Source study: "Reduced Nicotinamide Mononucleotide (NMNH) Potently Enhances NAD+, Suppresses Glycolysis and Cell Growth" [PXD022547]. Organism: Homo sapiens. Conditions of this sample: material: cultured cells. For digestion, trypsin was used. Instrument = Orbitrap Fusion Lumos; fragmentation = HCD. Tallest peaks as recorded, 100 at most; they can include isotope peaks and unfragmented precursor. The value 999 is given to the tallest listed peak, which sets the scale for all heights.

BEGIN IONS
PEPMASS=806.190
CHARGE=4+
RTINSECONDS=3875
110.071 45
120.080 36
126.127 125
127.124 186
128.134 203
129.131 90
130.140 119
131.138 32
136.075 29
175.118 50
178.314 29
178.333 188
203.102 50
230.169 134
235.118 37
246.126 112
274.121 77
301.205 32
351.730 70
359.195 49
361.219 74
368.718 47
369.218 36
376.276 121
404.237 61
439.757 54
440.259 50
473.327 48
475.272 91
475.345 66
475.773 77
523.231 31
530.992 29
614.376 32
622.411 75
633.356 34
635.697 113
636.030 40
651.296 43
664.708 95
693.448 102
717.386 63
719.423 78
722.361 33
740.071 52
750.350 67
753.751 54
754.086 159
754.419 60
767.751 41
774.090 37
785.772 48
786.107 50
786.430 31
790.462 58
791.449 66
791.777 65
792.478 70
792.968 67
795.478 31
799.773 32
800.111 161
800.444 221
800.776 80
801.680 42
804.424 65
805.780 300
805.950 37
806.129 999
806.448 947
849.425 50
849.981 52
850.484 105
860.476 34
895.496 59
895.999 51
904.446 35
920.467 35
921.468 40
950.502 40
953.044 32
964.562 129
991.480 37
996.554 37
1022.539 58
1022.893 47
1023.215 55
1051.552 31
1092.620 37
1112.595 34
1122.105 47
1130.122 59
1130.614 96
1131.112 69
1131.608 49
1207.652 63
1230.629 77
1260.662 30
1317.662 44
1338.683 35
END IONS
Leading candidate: [TMT6plex]-K[TMT6plex]DGGPATK[TMT6plex]FWESPETVSQLDSVR (confidence 90%)
Mods: a TMT 6/10/11-plex tag on the N-terminus, a TMT 6/10/11-plex tag on K1 and a TMT 6/10/11-plex tag on K8 | Calculated monoisotopic mass: 3220.7337 Da | Explained intensity: 22% | Backbone bonds with an ion: 9 of 22 | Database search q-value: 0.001 | Protein match: SWI/SNF complex subunit SMARCC1 (SMARCC1, Q92922) | Observed mass: 3220.731 Da
Peak assignments: 120.080 [immonium F], 126.127 [tag reporter], 127.124 [tag reporter], 128.134 [tag reporter], 129.131 [tag reporter], 130.140 [tag reporter], 131.138 [tag reporter], 175.118 [y1], 230.169 [cleaved tag], 351.730 [b2++], 359.195 [y6++], 361.219 [y3], 635.697 [b11+++], 636.030 [b11+++ 13C], 664.708 [b12+++], 717.386 [y6], 740.071 [b14+++], 795.478 [b9++], 801.680 [prec-H2O++++], 804.424 [y7], 953.044 [b11++], 996.554 [b12++], 1230.629 [y11], 1317.662 [y12]